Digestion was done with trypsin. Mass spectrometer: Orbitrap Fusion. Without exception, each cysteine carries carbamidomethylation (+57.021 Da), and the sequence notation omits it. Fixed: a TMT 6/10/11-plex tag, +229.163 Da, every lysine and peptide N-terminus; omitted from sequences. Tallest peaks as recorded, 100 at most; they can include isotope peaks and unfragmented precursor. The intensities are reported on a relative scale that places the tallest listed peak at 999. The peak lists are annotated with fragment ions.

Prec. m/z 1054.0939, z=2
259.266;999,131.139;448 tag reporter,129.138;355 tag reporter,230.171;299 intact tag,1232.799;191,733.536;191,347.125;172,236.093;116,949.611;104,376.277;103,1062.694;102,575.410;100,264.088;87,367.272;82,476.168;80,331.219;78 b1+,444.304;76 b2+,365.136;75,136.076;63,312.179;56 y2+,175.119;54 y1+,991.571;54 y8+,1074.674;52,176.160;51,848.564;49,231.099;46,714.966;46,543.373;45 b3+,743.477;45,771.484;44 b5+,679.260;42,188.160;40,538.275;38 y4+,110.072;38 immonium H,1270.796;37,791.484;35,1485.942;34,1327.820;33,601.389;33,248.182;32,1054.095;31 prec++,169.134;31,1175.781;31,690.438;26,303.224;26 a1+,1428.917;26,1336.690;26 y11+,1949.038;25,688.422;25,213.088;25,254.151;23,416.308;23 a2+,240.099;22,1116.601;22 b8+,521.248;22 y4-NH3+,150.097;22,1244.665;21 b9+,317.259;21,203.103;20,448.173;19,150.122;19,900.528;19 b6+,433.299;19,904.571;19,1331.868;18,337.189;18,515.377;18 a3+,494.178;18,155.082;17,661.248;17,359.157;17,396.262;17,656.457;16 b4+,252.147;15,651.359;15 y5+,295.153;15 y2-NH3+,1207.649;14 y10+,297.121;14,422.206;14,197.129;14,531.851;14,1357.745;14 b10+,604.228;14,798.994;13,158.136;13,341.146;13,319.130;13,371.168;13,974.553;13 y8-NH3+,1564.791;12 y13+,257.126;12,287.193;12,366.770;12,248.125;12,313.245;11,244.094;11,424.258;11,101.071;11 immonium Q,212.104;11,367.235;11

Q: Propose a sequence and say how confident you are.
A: TIVLDETDQLVLPEHR
How sure: 0.90
Lower-ranked matches: nothing close

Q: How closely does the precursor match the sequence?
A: Error +9.9 ppm vs. calculated m/z 1054.0835.

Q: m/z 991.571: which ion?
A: Ion y8+ is the peak at m/z 991.571: the last 8 residues (QLVLPEHR), charge 1+.

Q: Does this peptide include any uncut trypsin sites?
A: The peptide contains none.